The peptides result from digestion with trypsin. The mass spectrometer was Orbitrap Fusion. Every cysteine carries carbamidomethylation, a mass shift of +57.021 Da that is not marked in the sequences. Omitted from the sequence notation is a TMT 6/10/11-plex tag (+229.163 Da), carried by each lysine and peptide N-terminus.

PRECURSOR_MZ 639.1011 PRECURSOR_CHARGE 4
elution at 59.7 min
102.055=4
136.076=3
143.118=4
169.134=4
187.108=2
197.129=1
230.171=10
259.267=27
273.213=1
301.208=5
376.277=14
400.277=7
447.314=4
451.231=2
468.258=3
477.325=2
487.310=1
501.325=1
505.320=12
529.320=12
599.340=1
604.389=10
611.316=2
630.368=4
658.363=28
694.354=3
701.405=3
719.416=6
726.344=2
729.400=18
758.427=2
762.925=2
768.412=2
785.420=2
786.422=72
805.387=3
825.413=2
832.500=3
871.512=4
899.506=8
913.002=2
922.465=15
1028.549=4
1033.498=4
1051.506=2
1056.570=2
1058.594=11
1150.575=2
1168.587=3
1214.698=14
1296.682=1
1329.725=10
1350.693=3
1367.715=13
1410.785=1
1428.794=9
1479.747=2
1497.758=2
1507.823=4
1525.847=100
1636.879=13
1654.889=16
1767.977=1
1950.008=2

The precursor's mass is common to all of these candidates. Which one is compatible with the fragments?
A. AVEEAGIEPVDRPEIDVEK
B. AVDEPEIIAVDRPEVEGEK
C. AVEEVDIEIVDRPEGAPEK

A, AVEEAGIEPVDRPEIDVEK. Match counts for b and y ions: 22 for A, 5 for B and 6 for C.

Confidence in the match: confident
Assigned peaks: 102.055 imm E, 169.134 internal PV-CO, 197.129 internal PV, 230.171 tag ion, 273.213 a1, 301.208 b1, 376.277 y1, 400.277 b2, 468.258 internal PVDR, 487.310 y2-H2O, 501.325 a3, 505.320 y2, 529.320 b3, 599.340 y8-NH3^2+, 604.389 y3, 630.368 a4, 658.363 b4, 694.354 internal PVDRPE, 701.405 y4-H2O, 719.416 y4, 729.400 b5, 758.427 a6, 768.412 b6-H2O, 786.422 b6, 832.500 y5, 871.512 a7, 899.506 b7, 913.002 y14^2+, 1028.549 b8, 1058.594 y7, 1214.698 y8, 1329.725 y9, 1410.785 y10-H2O, 1428.794 y10, 1525.847 y11, 1636.879 y12-H2O, 1654.889 y12, 1767.977 y13, 1950.008 b16